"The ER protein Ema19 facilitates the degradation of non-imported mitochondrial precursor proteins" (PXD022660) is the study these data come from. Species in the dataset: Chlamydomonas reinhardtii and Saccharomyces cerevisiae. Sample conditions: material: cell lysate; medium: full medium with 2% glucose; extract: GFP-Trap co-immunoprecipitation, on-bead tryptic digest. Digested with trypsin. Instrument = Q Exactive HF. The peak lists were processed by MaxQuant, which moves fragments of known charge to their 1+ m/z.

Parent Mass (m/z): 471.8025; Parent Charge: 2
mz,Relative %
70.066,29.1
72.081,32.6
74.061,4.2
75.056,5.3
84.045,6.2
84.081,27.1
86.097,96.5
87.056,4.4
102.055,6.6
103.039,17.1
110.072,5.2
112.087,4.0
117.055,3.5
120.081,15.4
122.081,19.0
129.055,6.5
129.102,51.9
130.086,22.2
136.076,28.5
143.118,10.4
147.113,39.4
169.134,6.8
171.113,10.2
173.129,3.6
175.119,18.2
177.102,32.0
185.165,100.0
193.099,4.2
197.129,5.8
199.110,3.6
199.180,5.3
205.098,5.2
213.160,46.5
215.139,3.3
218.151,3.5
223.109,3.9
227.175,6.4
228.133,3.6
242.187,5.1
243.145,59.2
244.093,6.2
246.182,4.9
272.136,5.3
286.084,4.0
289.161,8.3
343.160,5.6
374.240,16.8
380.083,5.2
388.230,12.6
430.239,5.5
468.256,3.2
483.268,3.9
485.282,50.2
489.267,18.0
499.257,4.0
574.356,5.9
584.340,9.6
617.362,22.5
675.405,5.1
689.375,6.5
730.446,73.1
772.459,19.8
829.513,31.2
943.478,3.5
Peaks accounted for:
ion	m/z
a2	185.165
immonium L/I	86.097
y7	730.446
y1-H2O	129.102
b2	213.160
y1	147.113
immonium V	72.081
y8	829.513
immonium K-NH3	84.081
y6	617.362
y1-NH3	130.086
y5	489.267
y4	374.240
int AV-CO	143.118
int AV	171.113
int DGA	244.093
int DGAV	343.160
int LK	242.187
y2	246.182
int GAV	228.133
Best hit: IVLKDGAVK
How sure: 99%
Mods: none
Formula: C43H79N11O12
Matched intensity: 57%
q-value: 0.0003
Protein match: Threonine--tRNA ligase, cytoplasmic (THS1, P04801)
Residues: 77-85
Protein's organism: Saccharomyces cerevisiae
Measured neutral mass: 941.590 Da